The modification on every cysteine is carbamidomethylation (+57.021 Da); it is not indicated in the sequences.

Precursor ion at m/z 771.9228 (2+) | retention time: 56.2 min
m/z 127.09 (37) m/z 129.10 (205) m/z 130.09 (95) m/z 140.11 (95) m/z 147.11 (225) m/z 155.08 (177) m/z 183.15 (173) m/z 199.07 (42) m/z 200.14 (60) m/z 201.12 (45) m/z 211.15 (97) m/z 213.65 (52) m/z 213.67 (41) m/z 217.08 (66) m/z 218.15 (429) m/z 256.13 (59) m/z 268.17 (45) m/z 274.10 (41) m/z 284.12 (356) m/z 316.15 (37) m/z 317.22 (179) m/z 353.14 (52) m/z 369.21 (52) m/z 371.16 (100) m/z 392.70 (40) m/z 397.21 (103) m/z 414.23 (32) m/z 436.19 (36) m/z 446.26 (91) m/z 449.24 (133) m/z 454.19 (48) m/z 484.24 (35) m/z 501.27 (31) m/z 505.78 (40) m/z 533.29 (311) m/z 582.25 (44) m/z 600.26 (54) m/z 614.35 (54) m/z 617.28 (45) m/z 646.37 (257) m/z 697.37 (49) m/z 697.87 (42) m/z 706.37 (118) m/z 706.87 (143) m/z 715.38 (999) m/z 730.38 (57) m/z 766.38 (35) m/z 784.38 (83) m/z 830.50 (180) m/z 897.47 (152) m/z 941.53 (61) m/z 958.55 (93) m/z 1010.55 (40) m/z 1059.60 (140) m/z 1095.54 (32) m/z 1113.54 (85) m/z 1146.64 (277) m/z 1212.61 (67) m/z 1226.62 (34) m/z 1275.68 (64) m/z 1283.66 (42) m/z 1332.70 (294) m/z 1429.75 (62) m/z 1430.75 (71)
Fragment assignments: 127.09: int(PG-CO), 129.10: y1-H2O, 130.09: y1-NH3, 147.11: y1, 155.08: int(PG), 183.15: a2, 199.07: int(ES-H2O), 200.14: y2-H2O, 201.12: y2-NH3, 211.15: b2, 217.08: int(ES), 218.15: y2, 268.17: b3, 274.10: int(GES), 284.12: int(PGE), 316.15: int(SEV), 317.22: y3, 369.21: a4, 371.16: int(PGES), 397.21: b4, 414.23: int(TQK[+56.0262]), 446.26: y4, 449.24: b8^2, 484.24: b5, 505.78: b9^2, 533.29: y5, 600.26: int(PGESTQ), 646.37: y6, 706.37: y13-H2O^2, 706.87: y13-NH3^2, 715.38: y13^2, 830.50: y7, 897.47: b8, 941.53: y8-NH3, 958.55: y8, 1010.55: b9, 1059.60: y9, 1146.64: y10, 1226.62: b11, 1275.68: y11, 1332.70: y12, 1429.75: y13, 1430.75: y13+i
Proposed sequence: IPGESTQK[+56.0262]LSEVAK 90%
Modified residues: propionylation on K8 | Formula: C67H115N17O24 | Calculated mass: 1541.8301 Da | Explained intensity: 85% | Bonds covered: 13 of 13 | Stretches of unproven order: none

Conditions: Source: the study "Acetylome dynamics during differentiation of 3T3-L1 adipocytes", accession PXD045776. This sample is of Mus musculus origin. Sample details: strain: 3T3-L1; material: differentiating adipocyte cells; extract: acetyl-lysine peptide immunoaffinity enrichment. Proteolysis was carried out with trypsin. MS instrument: Q Exactive HF.